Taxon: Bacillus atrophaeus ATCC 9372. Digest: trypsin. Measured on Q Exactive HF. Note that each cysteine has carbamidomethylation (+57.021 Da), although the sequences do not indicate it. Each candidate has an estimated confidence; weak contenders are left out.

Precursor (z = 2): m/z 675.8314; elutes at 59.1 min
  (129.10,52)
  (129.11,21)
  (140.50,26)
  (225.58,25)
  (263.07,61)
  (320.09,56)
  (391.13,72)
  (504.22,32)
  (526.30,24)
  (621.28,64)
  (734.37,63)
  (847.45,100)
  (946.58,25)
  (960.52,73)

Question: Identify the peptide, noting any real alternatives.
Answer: {"M[Oxidation]DGAIILSDSGQK": "very high, 99%"}

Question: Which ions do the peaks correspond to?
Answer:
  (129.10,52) [y1-H2O]
  (129.11,21) [n/a]
  (140.50,26) [n/a]
  (225.58,25) [n/a]
  (263.07,61) [b2]
  (320.09,56) [b3]
  (391.13,72) [b4]
  (504.22,32) [n/a]
  (526.30,24) [n/a]
  (621.28,64) [y6]
  (734.37,63) [y7]
  (847.45,100) [y8]
  (946.58,25) [n/a]
  (960.52,73) [n/a]